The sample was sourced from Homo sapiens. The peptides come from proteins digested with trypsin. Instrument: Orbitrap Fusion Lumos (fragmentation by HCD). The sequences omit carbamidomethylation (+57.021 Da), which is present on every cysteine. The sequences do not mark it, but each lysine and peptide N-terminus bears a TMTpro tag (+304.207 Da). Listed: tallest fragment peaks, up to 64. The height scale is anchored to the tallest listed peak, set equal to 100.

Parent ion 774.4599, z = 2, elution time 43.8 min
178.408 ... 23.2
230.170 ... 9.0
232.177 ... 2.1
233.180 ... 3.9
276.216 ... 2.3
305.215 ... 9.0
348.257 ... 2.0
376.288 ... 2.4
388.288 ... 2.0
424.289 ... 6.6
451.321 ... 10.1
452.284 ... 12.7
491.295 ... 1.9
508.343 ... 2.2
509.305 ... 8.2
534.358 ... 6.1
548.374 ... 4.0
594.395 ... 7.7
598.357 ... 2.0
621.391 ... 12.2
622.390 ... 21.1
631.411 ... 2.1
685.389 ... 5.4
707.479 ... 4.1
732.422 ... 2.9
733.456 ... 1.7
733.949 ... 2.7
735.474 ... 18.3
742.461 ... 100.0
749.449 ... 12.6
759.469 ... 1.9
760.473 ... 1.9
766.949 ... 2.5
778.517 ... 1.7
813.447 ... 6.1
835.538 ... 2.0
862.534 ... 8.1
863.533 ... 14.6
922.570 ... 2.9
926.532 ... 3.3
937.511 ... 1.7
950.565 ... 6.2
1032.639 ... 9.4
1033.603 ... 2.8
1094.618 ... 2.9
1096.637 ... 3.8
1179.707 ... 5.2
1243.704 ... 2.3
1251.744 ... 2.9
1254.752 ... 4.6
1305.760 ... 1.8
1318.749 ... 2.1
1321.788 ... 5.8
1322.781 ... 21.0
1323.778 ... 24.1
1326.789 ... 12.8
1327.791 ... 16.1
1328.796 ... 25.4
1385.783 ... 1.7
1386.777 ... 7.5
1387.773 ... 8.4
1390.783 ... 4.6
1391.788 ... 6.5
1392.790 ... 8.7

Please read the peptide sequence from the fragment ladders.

The precursor appears at m/z 774.4599 with charge 2+; its neutral mass is 1546.905 Da.

From the C-terminus, the y series, with water plus one proton (19.018) as its origin:
y1 451.321: +432.303 = K(+304.21)
y2 598.357: +147.036 = M(+15.99)
y3 685.389: +87.032 = S
y4 813.447: +128.058 = Q
y5 926.532: +113.085 = L/I
y7 1096.637: +170.105 = maybe A + V, or G + L/I; order not shown
The gap from the last y ion to the whole peptide (MH+) is 451.28, which corresponds to F with the terminal +304.21

The b-ion series, read from the N-terminus, with a start of 1.007 (one proton):
b1 452.284: +451.277 = F with the terminal +304.21
b2 509.305: +57.021 = G
b3 622.390: +113.085 = L/I
b4 735.474: +113.084 = L/I
b5 863.533: +128.059 = Q
b6 950.565: +87.032 = S
Whole peptide (MH+, less water) minus the last b ion: 579.34 = maybe K(+304.21) + M(+15.99); order not shown

Matched peptide: FGLIQSM[Oxidation]K. Calculated mass: 1546.904 Da. Telling L from I takes more than these masses.

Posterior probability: 99%
Fragment annotation: y1 (451.32), y2 (598.36), y3 (685.39), y4 (813.45), y5 (926.53), y7 (1096.64), b1 (452.28), b2 (509.31), b3 (622.39), b4 (735.47), b5 (863.53), b6 (950.57), y2-CH4SO (534.36), y3-CH4SO (621.39), y4-CH4SO (749.45), y5-CH4SO (862.53), y7-CH4SO (1032.64), b2-H2O (491.30), b7-CH4SO (1033.60), a1 (424.29), a3 (594.40), a4 (707.48), a5 (835.54), a6 (922.57), precursor-CH4SO²⁺ (742.46), cleaved tag (305.22)